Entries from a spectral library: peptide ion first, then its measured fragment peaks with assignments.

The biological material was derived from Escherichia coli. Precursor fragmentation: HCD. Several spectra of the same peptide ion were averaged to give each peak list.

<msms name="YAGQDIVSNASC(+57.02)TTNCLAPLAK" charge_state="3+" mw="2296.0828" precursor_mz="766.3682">
<mz_values>158.092 159.077 169.061 169.097 171.113 175.119 183.149 184.072 185.128 185.165 187.072 200.139 201.124 202.082 207.113 211.144 213.160 215.139 216.098 218.150 229.118 235.108 244.093 257.124 284.088 292.129 301.115 309.155 328.187 331.234 353.219 357.177 372.150 386.204 392.186 410.277 414.198 420.190 428.287 457.241 463.218 485.233 499.325 500.178 513.267 517.207 535.215 584.303 603.278 612.409 620.307 630.290 648.302 747.374 1088.522</mz_values>
<intensity_values>4 4 4 4 6 9 12 3 5 6 6 6 10 10 58 14 5 7 6 29 8 34 7 5 5 7 16 8 4 5 4 6 9 6 4 4 5 7 100 4 9 4 31 4 3 5 11 3 5 18 8 4 12 13 5</intensity_values>
<label>"" "int. AS" "" "int. AP" "" "" "int. PL-CO" "int. SN-H2O" "int. LA" "int. IV-CO" "" "y2-H2O" "y2-NH3" "int. SN" "a2" "int. PL" "int. IV" "" "int. TN" "y2" "int. DI" "b2" "int. QD" "int. AGQ" "" "b3" "int. GQD" "" "int. DIV" "y3" "int. APLA" "int. QDI" "int. AGQD" "" "" "y4-H2O" "int. GQDI" "b4" "y4" "y9-NH3(2+)" "" "" "y5" "" "" "b5-H2O" "b5" "" "" "y6" "a6" "b6-H2O" "b6" "b7" ""</label>
</msms>
Certainty: almost certain, 99%